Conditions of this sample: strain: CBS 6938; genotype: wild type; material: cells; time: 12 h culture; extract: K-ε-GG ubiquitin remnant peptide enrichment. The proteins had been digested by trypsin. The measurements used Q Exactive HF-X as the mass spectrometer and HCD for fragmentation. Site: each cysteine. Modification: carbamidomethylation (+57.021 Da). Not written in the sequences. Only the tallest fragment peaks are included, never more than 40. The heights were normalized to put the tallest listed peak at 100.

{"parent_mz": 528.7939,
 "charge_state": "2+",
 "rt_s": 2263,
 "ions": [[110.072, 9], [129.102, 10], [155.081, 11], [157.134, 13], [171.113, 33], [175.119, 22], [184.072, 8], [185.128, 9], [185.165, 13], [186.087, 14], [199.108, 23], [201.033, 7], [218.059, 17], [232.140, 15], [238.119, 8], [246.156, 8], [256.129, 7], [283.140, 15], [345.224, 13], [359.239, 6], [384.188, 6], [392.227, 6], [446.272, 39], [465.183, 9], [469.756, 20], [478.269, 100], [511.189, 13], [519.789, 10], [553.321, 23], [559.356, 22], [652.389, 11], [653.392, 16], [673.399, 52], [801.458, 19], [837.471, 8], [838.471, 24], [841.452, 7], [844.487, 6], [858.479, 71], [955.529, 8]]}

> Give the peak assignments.
* 175.119 = y1 +R
* 232.140 = y2 +G
* 345.224 = y3 +L
* 446.272 = y4 +T
* 559.356 = y5 +L
* 673.399 = y6 +N
* 801.458 = y7 +Q
* 858.479 = y8 +G
* 955.529 = y9 +P
* 478.269 = y9++
* 199.108 = b2 +TP
* 256.129 = b3 +G
* 384.188 = b4 +Q
* 392.227 = y7-H2O++
* 841.452 = y8-NH3
* 469.756 = y9-NH3++
* 238.119 = b3-H2O
* 171.113 = a2
* 519.789 = prec-H2O++
* 155.081 = internal PG
* 186.087 = internal GQ
* 283.140 = internal PGQ

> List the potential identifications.
TPGQNLTLGR (prob. 99%)

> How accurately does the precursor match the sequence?
Calculation gives m/z 528.7935, hence an error of +0.8 ppm.